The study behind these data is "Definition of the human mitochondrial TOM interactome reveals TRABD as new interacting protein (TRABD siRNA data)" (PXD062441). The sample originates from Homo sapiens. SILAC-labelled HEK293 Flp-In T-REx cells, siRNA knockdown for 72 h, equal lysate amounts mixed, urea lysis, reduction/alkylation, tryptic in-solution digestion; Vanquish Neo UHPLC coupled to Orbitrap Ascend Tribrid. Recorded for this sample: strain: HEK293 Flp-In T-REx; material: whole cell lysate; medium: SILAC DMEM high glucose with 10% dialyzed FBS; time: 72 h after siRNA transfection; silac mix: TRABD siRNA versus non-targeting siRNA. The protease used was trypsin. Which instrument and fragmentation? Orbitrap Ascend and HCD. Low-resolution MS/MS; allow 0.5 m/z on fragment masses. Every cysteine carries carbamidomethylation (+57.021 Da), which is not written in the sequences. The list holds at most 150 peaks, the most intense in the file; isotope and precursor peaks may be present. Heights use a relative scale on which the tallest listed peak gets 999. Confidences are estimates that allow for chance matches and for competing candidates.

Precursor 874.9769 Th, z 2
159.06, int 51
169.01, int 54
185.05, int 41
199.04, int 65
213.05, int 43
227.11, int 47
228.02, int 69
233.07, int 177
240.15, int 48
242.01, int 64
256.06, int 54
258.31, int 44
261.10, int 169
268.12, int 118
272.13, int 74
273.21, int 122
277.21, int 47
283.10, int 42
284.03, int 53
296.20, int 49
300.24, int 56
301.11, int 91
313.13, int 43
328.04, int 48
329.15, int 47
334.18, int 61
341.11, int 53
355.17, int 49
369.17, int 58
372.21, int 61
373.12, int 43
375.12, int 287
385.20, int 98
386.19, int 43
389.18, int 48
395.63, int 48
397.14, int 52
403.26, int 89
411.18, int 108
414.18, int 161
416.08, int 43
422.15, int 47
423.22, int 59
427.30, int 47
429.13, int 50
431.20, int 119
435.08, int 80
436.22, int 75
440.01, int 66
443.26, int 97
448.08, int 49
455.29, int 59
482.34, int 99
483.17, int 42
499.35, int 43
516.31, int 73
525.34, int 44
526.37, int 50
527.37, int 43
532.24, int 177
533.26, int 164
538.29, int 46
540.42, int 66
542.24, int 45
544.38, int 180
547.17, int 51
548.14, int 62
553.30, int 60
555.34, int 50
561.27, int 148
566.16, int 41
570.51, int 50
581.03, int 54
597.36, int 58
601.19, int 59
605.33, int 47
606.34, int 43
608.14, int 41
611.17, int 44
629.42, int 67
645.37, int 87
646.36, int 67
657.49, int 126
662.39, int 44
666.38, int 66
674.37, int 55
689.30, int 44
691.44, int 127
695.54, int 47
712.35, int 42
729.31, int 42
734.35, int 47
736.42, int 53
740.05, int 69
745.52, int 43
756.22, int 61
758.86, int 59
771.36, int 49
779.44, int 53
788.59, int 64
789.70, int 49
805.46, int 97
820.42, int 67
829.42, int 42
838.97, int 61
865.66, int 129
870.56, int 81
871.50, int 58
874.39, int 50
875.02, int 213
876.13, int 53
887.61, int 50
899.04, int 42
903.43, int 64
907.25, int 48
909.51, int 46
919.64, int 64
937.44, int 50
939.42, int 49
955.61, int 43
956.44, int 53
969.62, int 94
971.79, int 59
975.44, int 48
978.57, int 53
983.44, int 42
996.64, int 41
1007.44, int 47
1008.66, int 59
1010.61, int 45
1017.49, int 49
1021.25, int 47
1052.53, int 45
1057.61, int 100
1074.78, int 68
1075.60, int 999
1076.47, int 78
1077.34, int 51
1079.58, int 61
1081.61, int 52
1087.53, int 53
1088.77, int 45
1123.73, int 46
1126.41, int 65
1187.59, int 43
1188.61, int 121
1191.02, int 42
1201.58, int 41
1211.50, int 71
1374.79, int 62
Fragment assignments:
256.06  y2
385.20  y3
532.24  y4
645.37  y5
978.57  y8
1075.60  y9
1188.61  y10
1374.79  y11
261.10  b2
375.12  b3
561.27  b4
674.37  b5
771.36  b6
1057.61  y9-H2O
1087.53  b9-NH3
233.07  a2
159.06  immonium W
1076.47  y9 M+1
Candidate peptides:
1) FLNWIPLGYIFETK(+8) - firm, 99%
PTMs: a heavy SILAC label on K14; Chemical formula: C82[13C]6H125N15[15N]2O20; Share of listed intensity explained: 26%; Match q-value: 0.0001; Protein's organism: Homo sapiens